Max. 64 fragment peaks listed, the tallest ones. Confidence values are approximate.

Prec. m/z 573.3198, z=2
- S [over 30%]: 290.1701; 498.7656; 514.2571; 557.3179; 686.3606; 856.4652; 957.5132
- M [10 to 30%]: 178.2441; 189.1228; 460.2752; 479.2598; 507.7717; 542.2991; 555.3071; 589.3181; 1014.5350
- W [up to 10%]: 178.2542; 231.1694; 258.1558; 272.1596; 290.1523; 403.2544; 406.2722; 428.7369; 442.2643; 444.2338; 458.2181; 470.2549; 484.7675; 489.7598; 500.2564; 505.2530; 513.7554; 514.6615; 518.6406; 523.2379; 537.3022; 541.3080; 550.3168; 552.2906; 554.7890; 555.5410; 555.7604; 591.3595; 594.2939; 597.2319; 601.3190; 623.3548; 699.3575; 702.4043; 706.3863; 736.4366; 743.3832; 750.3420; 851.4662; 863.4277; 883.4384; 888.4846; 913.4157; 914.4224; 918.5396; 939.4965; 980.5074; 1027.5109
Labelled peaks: [(189.1228, "y2 +GL"), (290.1701, "y3 +T"), (403.2544, "y4 +L"), (460.2752, "y5 +G"), (589.3181, "y6 +E"), (702.4043, "y7 +I"), (888.4846, "y8 +W"), (258.1558, "b2 +RT"), (444.2338, "b3 +W"), (557.3179, "b4 +I"), (686.3606, "b5 +E"), (743.3832, "b6 +G"), (856.4652, "b7 +L"), (428.7369, "b7++"), (957.5132, "b8 +T"), (479.2598, "b8++"), (1014.5350, "b9 +G"), (507.7717, "b9++"), (272.1596, "y3-H2O"), (442.2643, "y5-H2O"), (939.4965, "b8-H2O"), (470.2549, "b8-H2O++"), (498.7656, "b9-H2O++")]
First choice: RTWIEGLTGL
Confidence: near certain
Modifications: none; Chemical formula: C52H84N14O15; Monoisotopic mass: 1144.6241 Da; Mass error: +0.9 ppm; Intensity explained: 70%; Backbone bonds with an ion: 8 of 9; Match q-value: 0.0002; Observed mass: 1144.625 Da; Stretches of unproven order: R1-T2
Further peaks fit a co-eluting peptide: KAYFILDEF/2 at m/z 573.30, with y4 523.2379, b5 623.3548, b6 736.4366, b7 851.4662, b8 980.5074

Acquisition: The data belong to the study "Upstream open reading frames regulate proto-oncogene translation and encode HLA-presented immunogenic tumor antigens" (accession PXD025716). The sample was taken from Homo sapiens. The sample: material: CD34-enriched hematopoietic progenitor cells from mobilized blood; clinical group: benign (no hematological malignancy); extract: HLA class I peptides (W6/32 immunoaffinity); method: nano-LC-MS/MS, Orbitrap Fusion Lumos, CID, positive. The peptides went into the measurement without being digested by a protease. The peptide ions were fragmented by CID.